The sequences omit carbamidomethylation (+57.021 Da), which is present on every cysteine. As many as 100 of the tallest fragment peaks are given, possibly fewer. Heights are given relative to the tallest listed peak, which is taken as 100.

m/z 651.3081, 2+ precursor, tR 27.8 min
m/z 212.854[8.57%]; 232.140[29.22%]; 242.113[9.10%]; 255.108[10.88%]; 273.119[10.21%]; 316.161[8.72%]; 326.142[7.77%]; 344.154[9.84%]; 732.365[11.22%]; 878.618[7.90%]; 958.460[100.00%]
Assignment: SGAGAPETGNIDGR
Conf.: very likely
Alternatives: none
Modified residues: none
Molecular formula: C51H84N18O22
Calculated mass: 1300.6008 Da
Precursor mass error: +0.7 ppm
From protein: 6,7-dimethyl-8-ribityllumazine synthase (ribH, A0AAD3X453)
Residues: 2-15
Precursor neutral mass: 1300.602 Da
Order not fixed by the main ion series: S1-G4, P6-E7, T8-D12, G13-R14
Ion assignments: y9 at 958.460; y2 at 232.140; y7 at 732.365; b4-18 at 255.108; b4 at 273.119; b5 at 344.154; a5 at 316.161; b5-18 at 326.142

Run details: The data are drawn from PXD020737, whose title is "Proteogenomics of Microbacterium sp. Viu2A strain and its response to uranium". Sampled organism(s): Microbacterium sp. Conditions of this sample: strain: Viu2A. Protease: trypsin. The instrument used was Q Exactive HF.